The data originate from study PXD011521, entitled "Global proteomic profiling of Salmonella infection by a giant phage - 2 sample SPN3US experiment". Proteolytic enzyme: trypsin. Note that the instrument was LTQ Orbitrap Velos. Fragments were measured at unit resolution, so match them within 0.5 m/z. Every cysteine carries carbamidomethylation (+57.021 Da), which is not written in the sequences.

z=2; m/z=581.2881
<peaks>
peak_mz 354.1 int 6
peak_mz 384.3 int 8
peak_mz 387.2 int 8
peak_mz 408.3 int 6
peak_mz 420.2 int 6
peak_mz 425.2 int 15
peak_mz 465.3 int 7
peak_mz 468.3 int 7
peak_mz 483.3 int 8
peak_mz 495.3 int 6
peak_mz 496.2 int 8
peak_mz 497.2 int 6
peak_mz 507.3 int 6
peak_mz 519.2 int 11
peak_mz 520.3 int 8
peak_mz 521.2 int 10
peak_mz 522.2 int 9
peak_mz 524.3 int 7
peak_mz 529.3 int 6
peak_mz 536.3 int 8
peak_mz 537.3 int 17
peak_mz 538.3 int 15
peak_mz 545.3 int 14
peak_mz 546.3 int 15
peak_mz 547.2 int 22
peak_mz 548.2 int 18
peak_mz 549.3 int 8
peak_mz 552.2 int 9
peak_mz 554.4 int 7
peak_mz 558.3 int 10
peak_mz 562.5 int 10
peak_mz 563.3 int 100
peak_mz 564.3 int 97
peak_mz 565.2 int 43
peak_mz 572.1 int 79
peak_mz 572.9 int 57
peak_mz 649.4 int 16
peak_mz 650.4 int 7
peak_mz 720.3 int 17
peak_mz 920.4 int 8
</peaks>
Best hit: QLEAATQSEGK
Conf.: 0.99
Also possible: n/a
Mods: none
Precursor mass error: -4.9 ppm
Cleavages seen: 4 of 10
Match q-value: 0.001
Order taken from the database: Q1-L2, E3-A4, T6-Q7, S8-K11
Matched peaks: 354.1 -> b3-17 | 420.2 -> y4 | 425.2 -> b4-17 | 495.3 -> b5-18 | 496.2 -> b5-17 | 572.1 -> p-18^2+ | 649.4 -> y6 | 650.4 -> y6 isotope | 720.3 -> y7 | 920.4 -> y9